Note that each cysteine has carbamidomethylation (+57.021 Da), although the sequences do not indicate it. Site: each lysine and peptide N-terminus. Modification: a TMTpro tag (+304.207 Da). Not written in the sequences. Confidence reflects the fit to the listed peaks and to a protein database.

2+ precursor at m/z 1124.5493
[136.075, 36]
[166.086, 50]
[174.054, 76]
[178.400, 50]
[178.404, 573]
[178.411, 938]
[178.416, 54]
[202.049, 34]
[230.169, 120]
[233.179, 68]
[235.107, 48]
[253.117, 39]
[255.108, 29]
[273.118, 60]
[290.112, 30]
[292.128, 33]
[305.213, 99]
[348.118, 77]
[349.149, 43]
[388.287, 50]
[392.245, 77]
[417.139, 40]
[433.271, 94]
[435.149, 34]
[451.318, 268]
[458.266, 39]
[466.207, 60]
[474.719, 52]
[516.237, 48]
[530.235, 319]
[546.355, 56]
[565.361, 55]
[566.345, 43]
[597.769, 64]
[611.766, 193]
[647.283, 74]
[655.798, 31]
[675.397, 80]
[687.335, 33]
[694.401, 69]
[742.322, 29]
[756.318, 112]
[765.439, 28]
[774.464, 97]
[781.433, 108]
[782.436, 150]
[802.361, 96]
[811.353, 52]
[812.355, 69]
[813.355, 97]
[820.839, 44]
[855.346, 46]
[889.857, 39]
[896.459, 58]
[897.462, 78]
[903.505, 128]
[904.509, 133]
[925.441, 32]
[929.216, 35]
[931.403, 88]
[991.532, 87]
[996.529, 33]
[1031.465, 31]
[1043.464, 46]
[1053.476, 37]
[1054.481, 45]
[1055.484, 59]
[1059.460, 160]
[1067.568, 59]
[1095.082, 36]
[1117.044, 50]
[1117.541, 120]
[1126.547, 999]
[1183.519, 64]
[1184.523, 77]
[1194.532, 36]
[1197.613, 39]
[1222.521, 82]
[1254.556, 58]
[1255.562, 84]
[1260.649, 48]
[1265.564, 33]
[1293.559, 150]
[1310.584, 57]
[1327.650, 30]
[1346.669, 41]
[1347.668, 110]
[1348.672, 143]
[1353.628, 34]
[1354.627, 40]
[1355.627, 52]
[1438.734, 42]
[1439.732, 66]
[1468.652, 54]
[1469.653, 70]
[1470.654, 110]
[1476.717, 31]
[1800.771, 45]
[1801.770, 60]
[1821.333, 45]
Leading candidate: SGCSDLEEAVDSGADK - 0.90
Mods: only the fixed ones | Monoisotopic mass: 2247.0822 Da | Intensity explained: 9% | Bond coverage: 8 of 15 | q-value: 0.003 | Protein match: Golgi-specific brefeldin A-resistance guanine nucleotide exchange factor 1 (GBF1, Q92538) | Taxon: Homo sapiens | Observed mass: 2247.084 Da
Peak identities:
451.32	y1
781.43	y5
305.21	intact tag
392.25	b1
694.40	y4
896.46	y6
811.35	b5
1054.48	b7 isotope
566.35	y2
1053.48	b7

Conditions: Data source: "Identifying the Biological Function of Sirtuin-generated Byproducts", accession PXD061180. Species sampled: Homo sapiens. For digestion, trypsin was used. MS instrument: Orbitrap Fusion Lumos | fragmentation: HCD.